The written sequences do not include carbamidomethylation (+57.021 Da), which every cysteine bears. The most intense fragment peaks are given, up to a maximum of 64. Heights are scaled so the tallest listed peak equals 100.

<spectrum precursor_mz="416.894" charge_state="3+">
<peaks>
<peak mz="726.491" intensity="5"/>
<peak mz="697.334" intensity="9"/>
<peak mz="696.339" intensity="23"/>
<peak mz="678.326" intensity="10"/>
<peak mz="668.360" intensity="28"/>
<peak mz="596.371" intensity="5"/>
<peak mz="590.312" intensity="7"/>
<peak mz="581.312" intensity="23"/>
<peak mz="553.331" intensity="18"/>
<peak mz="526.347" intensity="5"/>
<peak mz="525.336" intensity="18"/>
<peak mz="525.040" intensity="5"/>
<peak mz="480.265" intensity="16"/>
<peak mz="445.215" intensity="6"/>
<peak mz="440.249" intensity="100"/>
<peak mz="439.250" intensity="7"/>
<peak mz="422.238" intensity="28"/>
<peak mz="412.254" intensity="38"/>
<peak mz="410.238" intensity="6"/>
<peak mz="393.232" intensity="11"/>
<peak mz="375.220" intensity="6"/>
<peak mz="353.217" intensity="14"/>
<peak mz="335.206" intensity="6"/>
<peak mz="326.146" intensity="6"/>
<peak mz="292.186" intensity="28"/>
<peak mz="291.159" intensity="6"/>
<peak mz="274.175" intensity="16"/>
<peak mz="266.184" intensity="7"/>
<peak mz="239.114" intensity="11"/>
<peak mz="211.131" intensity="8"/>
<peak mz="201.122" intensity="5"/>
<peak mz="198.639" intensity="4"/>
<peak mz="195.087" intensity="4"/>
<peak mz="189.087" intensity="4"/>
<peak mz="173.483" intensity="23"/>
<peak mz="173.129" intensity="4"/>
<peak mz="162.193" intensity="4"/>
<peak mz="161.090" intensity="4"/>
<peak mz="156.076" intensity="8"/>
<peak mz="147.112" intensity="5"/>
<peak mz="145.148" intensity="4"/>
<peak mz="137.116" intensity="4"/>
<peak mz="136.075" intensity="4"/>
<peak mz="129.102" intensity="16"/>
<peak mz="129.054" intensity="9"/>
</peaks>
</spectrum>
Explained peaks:
  292.186 y2
  393.232 y3
  480.265 y4
  581.312 y5
  291.159 y5++
  696.339 y6
  266.184 b2
  353.217 b3
  440.249 b4
  553.331 b5
  668.360 b6
  137.116 y1-H2O
  274.175 y2-H2O
  375.220 y3-H2O
  678.326 y6-H2O
  335.206 b3-H2O
  422.238 b4-H2O
  412.254 a4
  525.336 a5
  161.090 TS-CO internal
  173.129 SL-CO internal
  189.087 TS internal
  201.122 SL internal
  239.114 TH internal
  326.146 STH internal
  526.347 a5 iso1
  697.334 y6 iso1
Peptide candidates:
1. R(+10)VSSLDTSTHK(+8): very high
Bond coverage: 8 of 10; Protein match: ATP-dependent RNA helicase DDX50 (DDX50, Q9BQ39); Position in protein: 110-120; Residues whose order the peaks leave open: R1-V2, H10-K11

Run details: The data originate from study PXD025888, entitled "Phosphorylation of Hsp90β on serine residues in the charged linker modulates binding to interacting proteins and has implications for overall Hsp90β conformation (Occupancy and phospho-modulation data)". The sample comes from Homo sapiens. What were the spectra measured on? Orbitrap Fusion.